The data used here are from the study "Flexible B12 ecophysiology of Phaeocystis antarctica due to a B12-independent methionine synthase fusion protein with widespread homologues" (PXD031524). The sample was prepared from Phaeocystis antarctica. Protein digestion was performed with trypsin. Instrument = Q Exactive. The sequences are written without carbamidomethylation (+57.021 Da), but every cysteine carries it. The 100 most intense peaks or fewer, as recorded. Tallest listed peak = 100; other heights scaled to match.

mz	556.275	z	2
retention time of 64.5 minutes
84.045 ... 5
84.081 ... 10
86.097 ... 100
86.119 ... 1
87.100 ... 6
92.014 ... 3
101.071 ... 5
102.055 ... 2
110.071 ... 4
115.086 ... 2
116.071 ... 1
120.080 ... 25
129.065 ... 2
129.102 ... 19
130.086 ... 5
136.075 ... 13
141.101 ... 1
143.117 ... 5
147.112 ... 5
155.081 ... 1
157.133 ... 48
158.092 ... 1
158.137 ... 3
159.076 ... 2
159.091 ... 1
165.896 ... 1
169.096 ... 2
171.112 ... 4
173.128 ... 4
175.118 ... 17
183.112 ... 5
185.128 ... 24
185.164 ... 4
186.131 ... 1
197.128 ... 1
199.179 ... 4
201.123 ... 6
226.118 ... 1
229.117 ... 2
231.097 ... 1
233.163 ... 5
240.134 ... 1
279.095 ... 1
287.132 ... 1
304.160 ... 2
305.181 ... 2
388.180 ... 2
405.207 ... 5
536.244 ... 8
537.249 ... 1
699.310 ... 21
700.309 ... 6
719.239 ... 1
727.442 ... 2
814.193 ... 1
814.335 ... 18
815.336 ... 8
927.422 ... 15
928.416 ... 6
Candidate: ALLDYMTER
Confidence: very strong, 99%
Molecular formula: C48H78N12O16S
Calculated monoisotopic mass: 1110.5379 Da
Measured neutral mass: 1110.535 Da
Annotation: imm L/I (86.097), a2 (157.133), b2 (185.128), y5 (699.310), y6 (814.335), y1 (175.118), y7 (927.422), imm Y (136.075), y4 (536.244), y6 isotope (815.336), int LD-CO (201.123), imm L/I isotope (87.100), y5 isotope (700.309), y3 (405.207), imm E-H2O (84.045), a2 isotope (158.137), imm E (102.055), int LD (229.117), y3-NH3 (388.180), y2 (304.160), int DY (279.095), int TE (231.097), y4 isotope (537.249), y1-NH3 (158.092), b2 isotope (186.131), y2-NH3 (287.132)